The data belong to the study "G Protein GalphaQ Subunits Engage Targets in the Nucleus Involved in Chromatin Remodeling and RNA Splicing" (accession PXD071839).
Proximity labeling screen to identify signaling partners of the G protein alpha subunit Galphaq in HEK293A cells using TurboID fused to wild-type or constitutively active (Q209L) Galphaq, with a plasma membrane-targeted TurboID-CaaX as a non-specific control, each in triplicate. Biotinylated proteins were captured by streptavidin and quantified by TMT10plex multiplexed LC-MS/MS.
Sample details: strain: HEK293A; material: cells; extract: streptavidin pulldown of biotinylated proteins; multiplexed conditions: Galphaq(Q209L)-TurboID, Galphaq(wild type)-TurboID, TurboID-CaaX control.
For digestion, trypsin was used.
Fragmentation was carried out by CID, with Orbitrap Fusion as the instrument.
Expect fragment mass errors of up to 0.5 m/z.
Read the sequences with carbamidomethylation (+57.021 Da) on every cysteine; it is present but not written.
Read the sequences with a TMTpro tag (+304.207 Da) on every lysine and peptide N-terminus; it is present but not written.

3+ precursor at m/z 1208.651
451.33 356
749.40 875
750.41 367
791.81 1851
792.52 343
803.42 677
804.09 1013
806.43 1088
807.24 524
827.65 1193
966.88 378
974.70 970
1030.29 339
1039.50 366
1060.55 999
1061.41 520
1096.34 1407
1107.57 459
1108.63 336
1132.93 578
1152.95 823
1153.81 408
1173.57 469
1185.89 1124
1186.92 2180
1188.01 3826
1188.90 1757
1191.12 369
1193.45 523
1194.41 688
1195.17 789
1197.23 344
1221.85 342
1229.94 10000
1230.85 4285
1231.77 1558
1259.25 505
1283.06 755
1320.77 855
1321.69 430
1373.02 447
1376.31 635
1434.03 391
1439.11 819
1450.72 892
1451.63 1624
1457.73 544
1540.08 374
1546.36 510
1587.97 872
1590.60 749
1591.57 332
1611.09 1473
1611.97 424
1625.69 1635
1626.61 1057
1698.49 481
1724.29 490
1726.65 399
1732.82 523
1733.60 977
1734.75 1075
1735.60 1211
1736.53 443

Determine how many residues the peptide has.
24 residues.

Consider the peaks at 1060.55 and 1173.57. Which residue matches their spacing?
The residue matching the gap of 113.02 is leucine or isoleucine (L/I), residue mass 113.08.

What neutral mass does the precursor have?
3622.931 Da, which is the difference m/z − 1.00728 multiplied by 3.

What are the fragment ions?
- y1, 451.33
- y6, 1060.55
- y7, 1173.57
- y8 2+, 803.42
- y12 2+, 974.70
- y14 2+, 1096.34
- y15 2+, 1152.95
- y17 2+, 1259.25
- y19 2+, 1373.02
- y22 2+, 1546.36
- b4, 749.40
- b7, 1107.57
- b9, 1320.77
- b4 13C, 750.41
- y6 13C, 1061.41
- b7 13C, 1108.63
- b9 13C, 1321.69

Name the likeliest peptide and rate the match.
EVTDMNLNVINEGGIDKLGEYMEK
ID confidence: confident, 99%

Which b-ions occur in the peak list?
b4, b7 and b9.